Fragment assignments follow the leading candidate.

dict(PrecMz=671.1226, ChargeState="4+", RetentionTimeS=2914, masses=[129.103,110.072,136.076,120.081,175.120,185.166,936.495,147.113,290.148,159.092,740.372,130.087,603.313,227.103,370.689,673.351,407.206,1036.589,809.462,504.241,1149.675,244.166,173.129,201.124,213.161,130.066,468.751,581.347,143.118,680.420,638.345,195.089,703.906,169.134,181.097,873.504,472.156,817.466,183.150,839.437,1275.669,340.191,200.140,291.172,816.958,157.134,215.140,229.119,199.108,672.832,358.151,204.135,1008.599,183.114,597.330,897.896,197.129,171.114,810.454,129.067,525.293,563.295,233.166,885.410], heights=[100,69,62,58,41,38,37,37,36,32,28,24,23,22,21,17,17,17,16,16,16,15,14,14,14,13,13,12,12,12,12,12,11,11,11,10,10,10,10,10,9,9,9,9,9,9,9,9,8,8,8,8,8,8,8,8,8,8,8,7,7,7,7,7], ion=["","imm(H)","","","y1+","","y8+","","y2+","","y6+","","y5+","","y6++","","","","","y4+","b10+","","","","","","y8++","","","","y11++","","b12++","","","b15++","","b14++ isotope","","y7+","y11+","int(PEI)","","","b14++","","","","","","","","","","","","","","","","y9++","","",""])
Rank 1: LRDPIVEQVVKEPEIPVHVVDDR
P(correct): 0.90
Elemental formula: C119H197N33O37
Theoretical neutral mass: 2680.4548 Da
Precursor mass error: +2.4 ppm
Share of listed intensity explained: 34%
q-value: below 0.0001
Neutral mass: 2680.461 Da
Residues the ladder does not order: L1-V10, K11-E12, P13-E14, V20-D21

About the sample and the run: The digestion used trypsin. Fragmentation: HCD.